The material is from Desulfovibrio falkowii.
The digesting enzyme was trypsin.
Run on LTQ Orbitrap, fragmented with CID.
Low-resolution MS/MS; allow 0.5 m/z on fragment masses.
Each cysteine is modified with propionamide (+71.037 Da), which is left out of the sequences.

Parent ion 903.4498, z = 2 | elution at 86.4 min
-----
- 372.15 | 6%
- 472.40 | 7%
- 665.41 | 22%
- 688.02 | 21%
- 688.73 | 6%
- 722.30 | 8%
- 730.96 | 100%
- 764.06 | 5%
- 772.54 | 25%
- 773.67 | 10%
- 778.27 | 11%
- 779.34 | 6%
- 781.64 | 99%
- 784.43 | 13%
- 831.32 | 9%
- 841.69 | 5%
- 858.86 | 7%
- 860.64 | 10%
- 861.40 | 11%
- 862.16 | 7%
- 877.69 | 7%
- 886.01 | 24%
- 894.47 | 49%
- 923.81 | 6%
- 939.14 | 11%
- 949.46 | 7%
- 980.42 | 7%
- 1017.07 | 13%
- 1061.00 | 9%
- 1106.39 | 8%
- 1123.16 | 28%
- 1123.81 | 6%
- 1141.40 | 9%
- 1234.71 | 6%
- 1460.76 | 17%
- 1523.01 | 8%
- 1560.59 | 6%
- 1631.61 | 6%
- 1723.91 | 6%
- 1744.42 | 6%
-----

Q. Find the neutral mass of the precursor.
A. Computed: 1804.885 Da. Method: (m/z − 1.00728) × 2.

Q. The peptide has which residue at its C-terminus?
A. Arginine, R.

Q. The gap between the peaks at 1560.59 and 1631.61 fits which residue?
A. Gap 71.02: alanine (A), residue mass 71.04.

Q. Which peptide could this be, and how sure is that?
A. LMTPEQQEALFGNTAR
Estimated confidence: high

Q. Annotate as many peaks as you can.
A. y6 665.41, y13++ 730.96, y14-H2O++ 772.54, y7 778.27, y7 13C 779.34, y14++ 781.64, y8-H2O 831.32, precursor-H2O++ 894.47, y10 1106.39, b10 1141.40, y13 1460.76, b14 1560.59, b15 1631.61

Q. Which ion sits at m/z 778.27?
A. It is y7 at m/z 778.27: the last 7 residues (LFGNTAR), charge 1+.